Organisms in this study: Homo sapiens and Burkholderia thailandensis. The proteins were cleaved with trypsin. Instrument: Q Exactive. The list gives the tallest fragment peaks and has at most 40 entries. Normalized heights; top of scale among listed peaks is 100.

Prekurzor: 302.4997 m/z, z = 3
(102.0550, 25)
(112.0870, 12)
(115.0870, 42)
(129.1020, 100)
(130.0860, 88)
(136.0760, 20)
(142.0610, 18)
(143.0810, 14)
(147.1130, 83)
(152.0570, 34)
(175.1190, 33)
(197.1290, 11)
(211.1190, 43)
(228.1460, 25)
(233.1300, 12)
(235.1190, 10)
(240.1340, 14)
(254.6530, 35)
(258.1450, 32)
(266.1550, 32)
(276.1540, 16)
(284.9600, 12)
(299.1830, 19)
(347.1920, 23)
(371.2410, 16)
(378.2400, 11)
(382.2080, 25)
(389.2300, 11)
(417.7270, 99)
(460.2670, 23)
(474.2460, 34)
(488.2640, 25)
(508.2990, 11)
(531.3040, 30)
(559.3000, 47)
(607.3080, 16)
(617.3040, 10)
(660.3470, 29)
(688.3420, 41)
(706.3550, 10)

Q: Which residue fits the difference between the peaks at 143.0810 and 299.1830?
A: The step is 156.1020; arginine (R) has residue mass 156.1011 and matches it.

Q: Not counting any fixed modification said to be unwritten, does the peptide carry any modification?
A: The answer is no.

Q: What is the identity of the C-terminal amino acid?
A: K, lysine.

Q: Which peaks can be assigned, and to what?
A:
mz,ion
147.11,y1
276.15,y2
347.19,y3
607.31,y5
382.21,y6++
417.73,y7++
143.08,b2
299.18,b3
559.30,b5
129.10,y1-H2O
130.09,y1-NH3
258.15,y2-H2O
115.09,a2
531.30,a5
228.15,internal AR
488.26,internal ARPY
102.06,imm. E
112.09,imm. R-NH3
136.08,imm. Y

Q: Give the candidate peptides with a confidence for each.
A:
- AARPYAEK	99%

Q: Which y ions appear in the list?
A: y1, y2, y3, y5, y6 and y7.